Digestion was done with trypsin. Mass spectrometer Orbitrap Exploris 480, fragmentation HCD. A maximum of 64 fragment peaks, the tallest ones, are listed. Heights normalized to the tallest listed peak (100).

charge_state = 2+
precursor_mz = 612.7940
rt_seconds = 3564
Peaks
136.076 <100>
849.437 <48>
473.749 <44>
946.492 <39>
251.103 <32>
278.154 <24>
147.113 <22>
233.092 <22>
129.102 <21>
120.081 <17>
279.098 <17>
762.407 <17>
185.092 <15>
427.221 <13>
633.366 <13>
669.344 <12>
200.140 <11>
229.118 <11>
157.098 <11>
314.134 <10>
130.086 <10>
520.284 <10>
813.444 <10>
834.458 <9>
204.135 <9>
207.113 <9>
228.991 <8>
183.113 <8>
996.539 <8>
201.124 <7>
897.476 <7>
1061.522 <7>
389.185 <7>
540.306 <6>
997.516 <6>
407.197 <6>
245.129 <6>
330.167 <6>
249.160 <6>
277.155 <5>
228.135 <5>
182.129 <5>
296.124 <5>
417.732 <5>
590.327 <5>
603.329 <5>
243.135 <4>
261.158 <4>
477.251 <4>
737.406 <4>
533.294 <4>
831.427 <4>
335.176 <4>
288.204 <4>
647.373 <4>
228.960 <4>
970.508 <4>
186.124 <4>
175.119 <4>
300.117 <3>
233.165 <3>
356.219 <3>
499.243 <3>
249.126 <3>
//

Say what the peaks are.
* 147.113 = y1 +K
* 278.154 = y2 +M
* 407.197 = y3 +E
* 520.284 = y4 +L
* 633.366 = y5 +L
* 762.407 = y6 +E
* 849.437 = y7 +S
* 946.492 = y8 +P
* 473.749 = y8²⁺
* 1061.522 = y9 +D
* 279.098 = b2 +YD
* 129.102 = y1-H2O
* 130.086 = y1-NH3
* 389.185 = y3-H2O
* 831.427 = y7-H2O
* 251.103 = a2
* 157.098 = PS-CO internal
* 185.092 = PS internal
* 243.135 = EL internal
* 296.124 = PSE-H2O internal
* 300.117 = DPS internal
* 314.134 = PSE internal
* 330.167 = SEL internal
* 356.219 = ELL internal
* 427.221 = PSEL internal
* 540.306 = PSELL internal
* 669.344 = PSELLE internal
* 136.076 = immonium Y

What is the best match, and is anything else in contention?
YDPSELLEMK - very high